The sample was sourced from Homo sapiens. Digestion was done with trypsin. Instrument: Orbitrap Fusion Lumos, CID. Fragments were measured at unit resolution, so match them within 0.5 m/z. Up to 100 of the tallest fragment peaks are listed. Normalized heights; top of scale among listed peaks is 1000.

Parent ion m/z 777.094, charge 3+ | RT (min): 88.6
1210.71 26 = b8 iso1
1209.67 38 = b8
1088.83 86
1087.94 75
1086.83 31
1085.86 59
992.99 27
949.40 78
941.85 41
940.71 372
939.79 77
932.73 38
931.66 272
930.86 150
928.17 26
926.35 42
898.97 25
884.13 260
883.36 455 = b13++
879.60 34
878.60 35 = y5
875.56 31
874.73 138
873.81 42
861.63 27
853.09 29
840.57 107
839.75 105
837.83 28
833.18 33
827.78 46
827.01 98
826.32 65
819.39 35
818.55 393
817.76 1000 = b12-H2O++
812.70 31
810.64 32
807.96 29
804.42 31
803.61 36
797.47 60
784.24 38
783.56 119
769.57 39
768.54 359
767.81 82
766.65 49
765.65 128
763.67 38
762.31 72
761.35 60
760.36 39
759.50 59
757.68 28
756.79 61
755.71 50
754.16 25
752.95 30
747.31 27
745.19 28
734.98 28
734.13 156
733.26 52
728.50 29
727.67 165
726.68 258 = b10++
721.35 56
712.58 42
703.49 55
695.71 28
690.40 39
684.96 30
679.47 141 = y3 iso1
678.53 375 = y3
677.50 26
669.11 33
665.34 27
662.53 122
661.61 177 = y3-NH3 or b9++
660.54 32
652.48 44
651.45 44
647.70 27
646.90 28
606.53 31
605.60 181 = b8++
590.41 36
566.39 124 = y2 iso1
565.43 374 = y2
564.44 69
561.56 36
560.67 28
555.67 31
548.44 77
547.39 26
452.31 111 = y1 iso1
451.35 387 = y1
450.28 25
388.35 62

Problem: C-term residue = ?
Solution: Residue: lysine (K).

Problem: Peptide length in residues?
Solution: 15 amino acid residues.

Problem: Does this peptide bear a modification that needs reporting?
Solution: Yes. The peptide carries the following: a TMTpro tag on the N-terminus and a TMTpro tag on K15.

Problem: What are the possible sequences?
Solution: [TMTpro]-HSMDLSYALETVLNK[TMTpro]
Reliability: firm

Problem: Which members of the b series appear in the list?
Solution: b8, b10 and b13.

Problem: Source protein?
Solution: Protein AAR2 homolog (AAR2, Q9Y312), residues 228 to 242.

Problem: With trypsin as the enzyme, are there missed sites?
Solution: Zero missed sites.